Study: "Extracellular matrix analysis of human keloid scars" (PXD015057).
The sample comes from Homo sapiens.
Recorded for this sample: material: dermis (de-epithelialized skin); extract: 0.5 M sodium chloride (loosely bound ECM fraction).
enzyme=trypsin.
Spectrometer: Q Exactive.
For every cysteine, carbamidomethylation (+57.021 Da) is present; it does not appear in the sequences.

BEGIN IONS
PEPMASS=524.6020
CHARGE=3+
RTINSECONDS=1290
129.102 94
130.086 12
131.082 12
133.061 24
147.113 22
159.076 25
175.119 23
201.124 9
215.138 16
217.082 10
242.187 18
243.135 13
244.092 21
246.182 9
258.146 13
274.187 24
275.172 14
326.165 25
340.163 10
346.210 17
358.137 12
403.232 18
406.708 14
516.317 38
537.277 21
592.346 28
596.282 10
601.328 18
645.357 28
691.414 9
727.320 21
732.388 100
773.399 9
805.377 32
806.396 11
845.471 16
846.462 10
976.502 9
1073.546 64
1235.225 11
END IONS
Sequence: NKHESMISELEVR (prob. 0.98)
Calculated mass: 1570.7773 Da | Precursor mass error: +4.3 ppm | Intensity explained: 32% | Cleavages seen: 8 of 12 | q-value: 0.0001 | Protein match: Myosin-11 (MYH11, P35749) | Order not fixed by the main ion series: N1-S5
Marked peaks: 175.119 = y1 | 274.187 = y2 | 403.232 = y3 | 516.317 = y4 | 645.357 = y5 | 732.388 = y6 | 845.471 = y7 | 976.502 = y8 | 596.282 = b5 | 727.320 = b6